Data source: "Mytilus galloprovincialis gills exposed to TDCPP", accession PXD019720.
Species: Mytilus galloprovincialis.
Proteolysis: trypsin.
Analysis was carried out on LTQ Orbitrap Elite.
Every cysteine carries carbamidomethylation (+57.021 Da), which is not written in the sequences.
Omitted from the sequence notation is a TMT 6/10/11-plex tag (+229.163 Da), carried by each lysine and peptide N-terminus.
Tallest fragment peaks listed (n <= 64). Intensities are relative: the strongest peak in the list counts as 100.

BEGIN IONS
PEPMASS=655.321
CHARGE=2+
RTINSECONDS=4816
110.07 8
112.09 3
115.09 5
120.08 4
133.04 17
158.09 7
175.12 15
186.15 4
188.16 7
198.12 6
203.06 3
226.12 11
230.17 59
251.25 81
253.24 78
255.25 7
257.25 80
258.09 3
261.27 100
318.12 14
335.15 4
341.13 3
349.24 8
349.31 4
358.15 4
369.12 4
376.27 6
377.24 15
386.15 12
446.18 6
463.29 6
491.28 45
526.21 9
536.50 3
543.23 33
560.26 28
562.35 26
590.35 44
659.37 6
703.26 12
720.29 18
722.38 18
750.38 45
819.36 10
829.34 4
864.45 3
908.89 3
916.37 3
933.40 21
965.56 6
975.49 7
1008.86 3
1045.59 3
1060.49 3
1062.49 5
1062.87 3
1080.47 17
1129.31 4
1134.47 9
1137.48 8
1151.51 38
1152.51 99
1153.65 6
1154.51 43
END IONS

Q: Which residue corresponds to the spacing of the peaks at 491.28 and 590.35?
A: Spacing 99.07 -> valine (V), residue mass 99.07.

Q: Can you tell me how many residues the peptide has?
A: 8 residues long.

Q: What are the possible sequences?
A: FNVCPQCR
Confidence: 99%

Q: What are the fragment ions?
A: 112.09 [imm R-NH3], 120.08 [imm F], 133.04 [imm C(cam)], 158.09 [y1-NH3], 175.12 [y1], 230.17 [tag ion], 318.12 [y2-NH3], 335.15 [y2], 349.24 [a1], 377.24 [b1], 386.15 [int(CPQ)], 446.18 [y3-NH3], 463.29 [a2], 491.28 [b2], 543.23 [y4-NH3], 560.26 [y4], 562.35 [a3], 590.35 [b3], 703.26 [y5-NH3], 720.29 [y5], 722.38 [a4], 750.38 [b4], 819.36 [y6], 916.37 [y7-NH3], 933.40 [y7], 975.49 [b6]

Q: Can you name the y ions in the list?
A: y1, y2, y4, y5, y6 and y7.

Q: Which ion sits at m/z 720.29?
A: m/z 720.29 = y5; the last 5 residues (CPQCR), charge 1+.

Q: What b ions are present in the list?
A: b1, b2, b3, b4 and b6.

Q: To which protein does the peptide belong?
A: RING-type E3 ubiquitin transferase (MGAL_10B066650, A0A8B6ES16), residues 829 to 836 (not unique: other genes encoding it, 1).